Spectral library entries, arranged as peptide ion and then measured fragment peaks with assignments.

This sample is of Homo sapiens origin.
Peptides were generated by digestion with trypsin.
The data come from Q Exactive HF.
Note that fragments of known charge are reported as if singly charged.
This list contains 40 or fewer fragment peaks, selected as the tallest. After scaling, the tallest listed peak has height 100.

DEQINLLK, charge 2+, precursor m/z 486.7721
(147.113 88%) "y1",
(158.093 25%),
(169.098 20%),
(171.076 25%),
(173.128 56%),
(175.119 100%),
(181.061 55%),
(183.113 19%),
(183.148 46%),
(197.128 57%),
(199.072 23%),
(199.180 28%),
(200.139 25%),
(201.123 35%),
(211.144 22%),
(212.102 21%),
(215.139 25%),
(217.081 87%) "a2",
(225.123 18%),
(226.119 21%),
(226.154 21%),
(228.134 85%),
(240.098 65%),
(242.150 24%),
(243.135 29%),
(244.165 83%) "y4^2+",
(245.076 42%) "b2",
(260.197 62%) "y2",
(262.150 44%),
(339.166 43%),
(341.216 44%) "internal INL",
(356.192 21%) "internal QIN",
(375.233 48%),
(452.249 18%),
(589.343 21%),
(600.403 54%) "y5",
(602.362 96%),
(711.439 30%) "y6-NH3",
(715.444 64%),
(730.407 22%)
Posterior probability: 98%

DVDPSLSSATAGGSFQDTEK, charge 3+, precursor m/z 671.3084
(147.113 13%) "y1",
(157.097 5%) "internal PS-CO",
(164.869 4%),
(167.081 8%) "internal PS-H2O",
(168.363 5%),
(169.097 6%),
(175.118 6%),
(185.093 11%) "internal PS",
(185.589 4%),
(187.108 100%) "a2",
(187.126 7%),
(193.200 5%),
(200.138 8%),
(212.671 5%),
(215.102 35%) "b2",
(217.798 43%),
(280.166 6%) "internal PSL-H2O",
(282.108 8%),
(298.176 9%) "internal PSL",
(330.128 10%) "b3",
(367.196 6%),
(377.200 13%) "y3",
(385.207 8%) "internal PSLS",
(492.228 10%) "y4",
(500.233 8%),
(560.280 10%),
(620.286 22%) "y5",
(626.308 6%),
(650.118 5%),
(741.342 8%) "y15-NH3^2+",
(767.354 12%) "y6",
(854.389 7%) "y7",
(911.408 14%) "y8",
(950.415 7%) "y9-H2O",
(968.430 59%) "y9",
(1039.464 12%) "y10",
(1040.449 8%),
(1298.516 6%),
(1342.697 7%)
Posterior probability: 99%